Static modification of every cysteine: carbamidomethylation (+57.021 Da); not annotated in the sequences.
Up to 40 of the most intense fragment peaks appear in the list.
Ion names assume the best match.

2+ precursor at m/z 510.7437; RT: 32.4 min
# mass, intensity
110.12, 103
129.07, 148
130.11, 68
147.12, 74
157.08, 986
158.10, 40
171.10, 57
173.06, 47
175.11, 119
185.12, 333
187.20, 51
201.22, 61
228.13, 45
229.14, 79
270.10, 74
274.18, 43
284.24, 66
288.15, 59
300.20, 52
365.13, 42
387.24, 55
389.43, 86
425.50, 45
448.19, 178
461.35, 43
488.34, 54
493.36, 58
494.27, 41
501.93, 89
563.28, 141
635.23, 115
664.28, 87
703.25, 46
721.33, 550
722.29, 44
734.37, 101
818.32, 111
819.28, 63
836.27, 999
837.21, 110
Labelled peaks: 157.08 a_2, 175.11 y_1, 185.12 b_2, 270.10 y_2-H2O, 288.15 y_2, 300.20 b_3, 448.19 y_3, 501.93 parent-H2O++, 563.28 y_4, 664.28 y_5, 703.25 y_6-H2O, 721.33 y_6, 722.29 y_6 isotope, 818.32 y_7-H2O or a_8, 836.27 y_7, 837.21 y_7 isotope
Top hit: ALDGTDCIR (confidence 99%)
Modifications: only the fixed ones | Calculated mass: 1019.4706 Da | Share of listed intensity explained: 72% | Bond coverage: 7 of 8 | Protein match: Uncharacterized protein (SPN3US_0224, G5DEW7) | Location: 162-170 | Protein's organism: Salmonella phage | Observed mass: 1019.473 Da | Order not fixed by the main ion series: A1-L2

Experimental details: Sample organism: Salmonella phage SPN3US. The digest was prepared with trypsin. Instrument = Orbitrap Fusion Lumos. Expect fragment mass errors of up to 0.5 m/z.